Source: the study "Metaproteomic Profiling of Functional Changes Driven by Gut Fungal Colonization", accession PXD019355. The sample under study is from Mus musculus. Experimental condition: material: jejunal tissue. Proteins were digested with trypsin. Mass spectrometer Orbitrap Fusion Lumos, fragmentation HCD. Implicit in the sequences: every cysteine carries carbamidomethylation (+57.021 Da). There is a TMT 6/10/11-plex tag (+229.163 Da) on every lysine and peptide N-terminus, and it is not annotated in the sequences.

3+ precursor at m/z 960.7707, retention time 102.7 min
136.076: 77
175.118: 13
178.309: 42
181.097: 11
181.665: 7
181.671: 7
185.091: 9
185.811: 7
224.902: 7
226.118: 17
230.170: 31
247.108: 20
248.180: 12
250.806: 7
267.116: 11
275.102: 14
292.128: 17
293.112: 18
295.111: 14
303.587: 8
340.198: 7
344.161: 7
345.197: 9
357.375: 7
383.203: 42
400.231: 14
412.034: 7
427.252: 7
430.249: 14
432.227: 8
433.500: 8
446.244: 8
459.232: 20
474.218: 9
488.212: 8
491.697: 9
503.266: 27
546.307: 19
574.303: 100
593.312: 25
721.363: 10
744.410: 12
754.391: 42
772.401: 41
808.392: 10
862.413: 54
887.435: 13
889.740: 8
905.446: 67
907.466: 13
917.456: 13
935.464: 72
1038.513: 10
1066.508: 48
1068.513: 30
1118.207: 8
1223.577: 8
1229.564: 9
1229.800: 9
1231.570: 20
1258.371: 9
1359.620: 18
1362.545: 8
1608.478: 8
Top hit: DTGAPTYMYEYQYYPSFSSPQR, very high, 98%
Modifications: only the fixed ones; Elemental formula: C129[13C]4H183N28[15N]O41S; Theoretical neutral mass: 2879.2952 Da; Explained intensity: 70%; Protein: Carboxylesterase 1F (Ces1f, Q91WU0); Residues: 437-458; Organism: Mus musculus; Precursor neutral mass: 2879.290 Da
Explained peaks: imm(Y) at 136.08 | y1 at 175.12 | PS internal at 185.09 | PQ internal at 226.12 | whole tag at 230.17 | YM-CO internal at 267.12 | YE-H2O internal at 275.10 | YQ internal at 292.13 | YE internal at 293.11 | YM internal at 295.11 | b1 at 345.20 | y3-NH3 at 383.20 | y3 at 400.23 | b2 at 446.24 | b3 at 503.27 | a4 at 546.31 | b4 at 574.30 | y6 at 721.36 | a6 at 744.41 | b6-H2O at 754.39 | b6 at 772.40 | y7 at 808.39 | y8-H2O at 887.44 | y8 at 905.45 | a7 at 907.47 | b7-H2O at 917.46 | b7 at 935.46 | a8 at 1038.51 | b8 at 1066.51 | y9 at 1068.51 | b9 at 1229.56 | y10 at 1231.57 | y11 at 1359.62